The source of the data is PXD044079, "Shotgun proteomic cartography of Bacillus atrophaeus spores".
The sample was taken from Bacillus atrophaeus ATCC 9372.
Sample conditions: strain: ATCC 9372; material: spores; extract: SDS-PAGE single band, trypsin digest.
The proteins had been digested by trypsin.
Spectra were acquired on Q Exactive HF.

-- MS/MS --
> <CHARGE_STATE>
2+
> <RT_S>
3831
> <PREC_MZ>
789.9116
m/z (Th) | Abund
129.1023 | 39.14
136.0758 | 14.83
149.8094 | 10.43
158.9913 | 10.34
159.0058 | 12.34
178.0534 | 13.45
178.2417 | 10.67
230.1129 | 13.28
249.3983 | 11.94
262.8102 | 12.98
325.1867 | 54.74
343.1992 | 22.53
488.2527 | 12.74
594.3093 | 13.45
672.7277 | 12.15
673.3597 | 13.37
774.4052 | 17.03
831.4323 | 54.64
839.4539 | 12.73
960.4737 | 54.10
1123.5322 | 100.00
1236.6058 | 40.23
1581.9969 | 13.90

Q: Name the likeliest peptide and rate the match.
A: ITQIYEGTQEIQR, firm

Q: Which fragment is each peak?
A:
136.0758 → imm(Y)
230.1129 → TQ internal
325.1867 → b3-H2O
343.1992 → b3
673.3597 → y5
774.4052 → y6
831.4323 → y7
960.4737 → y8
1123.5322 → y9
1236.6058 → y10